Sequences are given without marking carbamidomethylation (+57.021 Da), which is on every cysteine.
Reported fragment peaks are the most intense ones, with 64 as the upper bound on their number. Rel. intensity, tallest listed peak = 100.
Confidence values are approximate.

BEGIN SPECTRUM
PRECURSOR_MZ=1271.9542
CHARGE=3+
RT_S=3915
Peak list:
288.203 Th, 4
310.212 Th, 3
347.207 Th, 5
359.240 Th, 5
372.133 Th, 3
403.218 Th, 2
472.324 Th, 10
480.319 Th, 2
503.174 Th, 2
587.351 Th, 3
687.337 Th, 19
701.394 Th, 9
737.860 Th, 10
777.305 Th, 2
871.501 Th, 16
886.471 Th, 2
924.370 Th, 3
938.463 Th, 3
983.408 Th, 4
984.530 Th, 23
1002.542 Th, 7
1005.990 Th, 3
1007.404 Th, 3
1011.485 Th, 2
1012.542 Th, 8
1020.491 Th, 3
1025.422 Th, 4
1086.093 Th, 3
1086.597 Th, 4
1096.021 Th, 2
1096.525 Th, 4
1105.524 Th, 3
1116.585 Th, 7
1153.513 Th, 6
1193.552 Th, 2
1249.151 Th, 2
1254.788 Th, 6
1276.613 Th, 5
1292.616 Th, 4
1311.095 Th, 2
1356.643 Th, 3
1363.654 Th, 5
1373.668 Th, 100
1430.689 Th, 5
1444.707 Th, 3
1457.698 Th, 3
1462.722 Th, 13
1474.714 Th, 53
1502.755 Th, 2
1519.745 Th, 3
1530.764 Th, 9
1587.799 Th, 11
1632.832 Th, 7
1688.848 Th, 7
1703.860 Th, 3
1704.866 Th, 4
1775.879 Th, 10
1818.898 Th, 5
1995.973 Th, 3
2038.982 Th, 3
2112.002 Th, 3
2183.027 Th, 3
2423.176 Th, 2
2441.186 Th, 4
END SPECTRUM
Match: AVGFGDDDFTKPIVGIAN[Deamidated]GYSTITPCNMGINDLALR (very high)
Mods: deamidation on N18
Calculated mass: 3812.8390 Da
Mass error: +0.5 ppm
Share of listed intensity explained: 84%
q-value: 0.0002
From protein: Dihydroxy-acid dehydratase (ilvD, P74689)
Stretches of unproven order: A1-D8, P12-I13, G29-I30, L35-R36
Peak annotations:
y12: 1373.668
y13: 1474.714
y9-H2O: 984.530
y12 2+: 687.337
y8: 871.501
b14: 1462.722
y14: 1587.799
y4: 472.324
y16: 1775.879
y13 2+: 737.860
y6: 701.394
y15: 1688.848
y10: 1116.585
b16: 1632.832
y9: 1002.542
b11: 1153.513
y11: 1276.613
b13: 1363.654
y3: 359.240
b18: 1818.898
b10: 1025.422
b17 13C: 1704.866
y2: 288.203
b24: 2441.186
y12-NH3: 1356.643
b17: 1703.860
b22-NH3 2+: 1105.524
b9: 924.370
y5: 587.351
b20: 2038.982
y13-NH3: 1457.698
b14-H2O: 1444.707
b10-H2O: 1007.404
PCN internal: 372.133
y18: 1995.973
PIV internal: 310.212
b19 2+: 938.463
b15: 1519.745
PCNM internal: 503.174
STIT internal: 403.218
PIVGI internal: 480.319
b20-NH3 2+: 1011.485
b24-H2O: 2423.176
b8: 777.305

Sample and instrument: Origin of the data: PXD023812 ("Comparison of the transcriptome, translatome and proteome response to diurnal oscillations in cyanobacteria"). Taxonomy: Synechocystis sp. PCC 6803 substr. GT-I. The sample: strain: PCC 6803 substrain GT-I; material: cells; medium: BG-11; setting: turbidostat photobioreactor, artificial day-night light regime, 7% CO2. Peptides were generated by digestion with trypsin. Data were collected with HCD fragmentation on Q Exactive HF.